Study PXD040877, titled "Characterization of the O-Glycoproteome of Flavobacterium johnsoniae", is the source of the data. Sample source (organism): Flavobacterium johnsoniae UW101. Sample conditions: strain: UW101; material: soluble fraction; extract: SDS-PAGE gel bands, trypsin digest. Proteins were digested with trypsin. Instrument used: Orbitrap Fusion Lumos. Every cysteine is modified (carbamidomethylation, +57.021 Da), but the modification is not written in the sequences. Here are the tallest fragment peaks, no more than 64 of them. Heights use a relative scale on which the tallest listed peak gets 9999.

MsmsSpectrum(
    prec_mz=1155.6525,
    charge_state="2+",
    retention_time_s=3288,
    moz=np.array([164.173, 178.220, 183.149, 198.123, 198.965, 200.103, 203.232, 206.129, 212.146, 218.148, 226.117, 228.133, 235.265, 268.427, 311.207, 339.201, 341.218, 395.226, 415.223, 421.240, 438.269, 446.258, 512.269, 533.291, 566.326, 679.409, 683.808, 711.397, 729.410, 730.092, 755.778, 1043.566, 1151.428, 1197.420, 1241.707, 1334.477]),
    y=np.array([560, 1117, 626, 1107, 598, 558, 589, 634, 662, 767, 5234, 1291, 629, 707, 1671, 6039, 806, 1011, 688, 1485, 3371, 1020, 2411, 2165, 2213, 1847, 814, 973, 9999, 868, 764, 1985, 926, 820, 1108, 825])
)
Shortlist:
1. (+26.02)-QALVQIYNIVVGASVPVSLDAK	0.90
Calculated mass: 2309.2995 Da
Precursor mass error: -3.9 ppm
Matched intensity: 77%
Precursor neutral mass: 2309.290 Da
Order not shown by the fragments: Q1-A2, Y7-I9, G12-V15, P16-V17, L19-D20, A21-K22
Annotated peaks:
198.123: a2+
218.148: y2+
226.117: b2+
228.133: int. VQ
311.207: a3+
339.201: b3+
341.218: int. LVQ
421.240: b4-NH3+
438.269: b4+
446.258: y4+
512.269: int. PVSLD
533.291: y5+
566.326: b5+
679.409: b6+
711.397: y7-H2O+
729.410: y7+
1043.566: y11+
1241.707: y13+